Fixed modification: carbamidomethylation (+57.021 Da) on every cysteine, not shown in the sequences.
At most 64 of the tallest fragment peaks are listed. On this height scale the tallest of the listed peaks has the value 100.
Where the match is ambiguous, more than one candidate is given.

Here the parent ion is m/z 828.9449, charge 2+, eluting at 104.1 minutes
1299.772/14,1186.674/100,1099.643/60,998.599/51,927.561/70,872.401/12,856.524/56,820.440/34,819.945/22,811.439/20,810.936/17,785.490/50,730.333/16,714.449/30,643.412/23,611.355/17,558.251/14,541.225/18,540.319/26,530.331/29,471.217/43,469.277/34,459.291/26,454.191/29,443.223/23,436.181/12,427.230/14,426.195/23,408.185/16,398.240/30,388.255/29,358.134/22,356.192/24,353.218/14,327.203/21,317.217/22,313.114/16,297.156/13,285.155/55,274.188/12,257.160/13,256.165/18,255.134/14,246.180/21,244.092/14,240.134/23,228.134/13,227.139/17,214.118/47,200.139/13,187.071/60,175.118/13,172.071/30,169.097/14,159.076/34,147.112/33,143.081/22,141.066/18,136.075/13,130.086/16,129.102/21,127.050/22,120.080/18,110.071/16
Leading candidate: GEGNLSTAAAAALAAAAVK (prob. 99%)
Molecular formula: C70H121N21O25
Calculated mass: 1655.8842 Da
Share of listed intensity explained: 72%
Backbone bonds with an ion: 17 of 18
Measured neutral mass: 1655.875 Da
Peptide ends: one end was not made by the enzyme
Residues whose order the peaks leave open: G1-E2
Fragment annotation:
y1-H2O: 129.102
y1-NH3: 130.086
internal-AA: 143.081
y1: 147.112
a2: 159.076
internal-GN: 172.071
b2: 187.071
internal-NL-CO: 200.139
internal-AAA: 214.118
internal-NL: 228.134
b3: 244.092
y2: 246.180
internal-AAL: 256.165
internal-GNL: 285.155
y3: 317.217
internal-AAAL: 327.203
b4: 358.134
y4: 388.255
a5: 443.223
b5-NH3: 454.191
y5: 459.291
b5: 471.217
y6: 530.331
b6-NH3: 541.225
b6: 558.251
y7: 643.412
y8: 714.449
b8: 730.333
y9: 785.490
parent-H2O++: 819.945
parent-NH3++: 820.440
y10: 856.524
b10: 872.401
y11: 927.561
y12: 998.599
y13: 1099.643
y14: 1186.674
y15: 1299.772

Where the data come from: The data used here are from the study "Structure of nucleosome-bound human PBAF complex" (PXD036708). Source organism: Homo sapiens. Conditions of this sample: strain: Expi293F; material: purified recombinant PBAF complex bound to acetylated nucleosome; treatment: DSS cross-linking with ADP-BeF3. Protein digestion was performed with trypsin. Tandem mass spectra were obtained on Q Exactive by means of HCD fragmentation.